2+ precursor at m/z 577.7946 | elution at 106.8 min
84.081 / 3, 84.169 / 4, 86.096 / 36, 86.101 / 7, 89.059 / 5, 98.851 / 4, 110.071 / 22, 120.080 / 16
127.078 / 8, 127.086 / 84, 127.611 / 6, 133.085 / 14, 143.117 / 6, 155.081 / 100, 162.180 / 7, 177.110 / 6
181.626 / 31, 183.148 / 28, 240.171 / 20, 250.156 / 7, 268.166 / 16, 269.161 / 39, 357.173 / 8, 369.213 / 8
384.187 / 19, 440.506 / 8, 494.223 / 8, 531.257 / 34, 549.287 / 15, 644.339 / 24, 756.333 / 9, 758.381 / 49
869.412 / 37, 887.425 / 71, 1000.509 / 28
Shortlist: {"GPIENLFDHI": "50%", "GPIENLFDHL": "50%"}
Measured neutral mass: 1153.575 Da
Ions assigned under the best match: 86.096 (Imm-L/I), 110.071 (Imm-H), 120.080 (Imm-F), 127.086 (a2), 155.081 (b2), 240.171 (a3), 250.156 (b3-H2O), 268.166 (b3), 269.161 (y2), 384.187 (y3), 494.223 (b5-NH3), 531.257 (y4), 549.287 (y9²⁺), 644.339 (y5), 758.381 (y6), 869.412 (b8-NH3), 887.425 (y7), 1000.509 (y8)

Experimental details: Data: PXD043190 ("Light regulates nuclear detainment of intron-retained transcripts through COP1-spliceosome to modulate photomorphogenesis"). This one is from Arabidopsis thaliana. Recorded for this sample: genotype: DCS2 overexpression (YFP tag); treatment: immunoprecipitation bait DCS2 (YFP tag). Peptides were generated by digestion with trypsin. Fragmentation was carried out by HCD, with Orbitrap Fusion as the instrument.